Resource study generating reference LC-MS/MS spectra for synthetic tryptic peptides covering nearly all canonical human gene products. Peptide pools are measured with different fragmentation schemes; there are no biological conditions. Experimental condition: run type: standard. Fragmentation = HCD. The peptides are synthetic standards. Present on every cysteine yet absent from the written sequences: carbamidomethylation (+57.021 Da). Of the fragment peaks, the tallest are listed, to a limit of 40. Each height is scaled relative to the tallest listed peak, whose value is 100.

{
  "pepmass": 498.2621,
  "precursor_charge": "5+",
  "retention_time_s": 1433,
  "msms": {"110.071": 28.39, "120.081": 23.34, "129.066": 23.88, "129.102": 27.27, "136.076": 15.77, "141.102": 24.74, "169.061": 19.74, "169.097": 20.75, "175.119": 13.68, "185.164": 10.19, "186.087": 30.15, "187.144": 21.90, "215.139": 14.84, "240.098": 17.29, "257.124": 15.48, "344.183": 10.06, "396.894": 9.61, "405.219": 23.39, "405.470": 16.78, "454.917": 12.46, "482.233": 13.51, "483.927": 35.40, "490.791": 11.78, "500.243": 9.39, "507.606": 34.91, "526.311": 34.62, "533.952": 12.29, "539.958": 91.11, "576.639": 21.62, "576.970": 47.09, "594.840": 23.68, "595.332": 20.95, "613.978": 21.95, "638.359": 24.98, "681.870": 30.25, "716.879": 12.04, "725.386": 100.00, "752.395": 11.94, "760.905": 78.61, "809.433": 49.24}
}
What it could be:
1. GQAAATLEQPASSSHAQGTHLRLR	very high, 99%
Modified residues: none; Chemical formula: C103H171N37O35; Error: +0.1 ppm; Intensity explained: 75%; Cleavages seen: 12 of 23
Ion assignments: 110.071 -> imm H; 141.102 -> internal PA-CO; 169.061 -> b(2)-NH3; 169.097 -> internal PA; 175.119 -> y(1); 186.087 -> b(2); 187.144 -> internal TL-CO; 215.139 -> internal TL; 240.098 -> b(3)-NH3; 257.124 -> b(3); 344.183 -> internal TLE; 396.894 -> y(10)+++; 454.917 -> y(12)+++; 482.233 -> b(6)-H2O; 483.927 -> y(13)+++; 490.791 -> y(8)++; 500.243 -> b(6); 507.606 -> y(14)+++; 526.311 -> y(9)++; 539.958 -> y(15)+++; 594.840 -> y(10)++; 638.359 -> y(11)++; 681.870 -> y(12)++; 716.879 -> y(13)-NH3++; 725.386 -> y(13)++; 752.395 -> y(14)-NH3++; 760.905 -> y(14)++; 809.433 -> y(15)++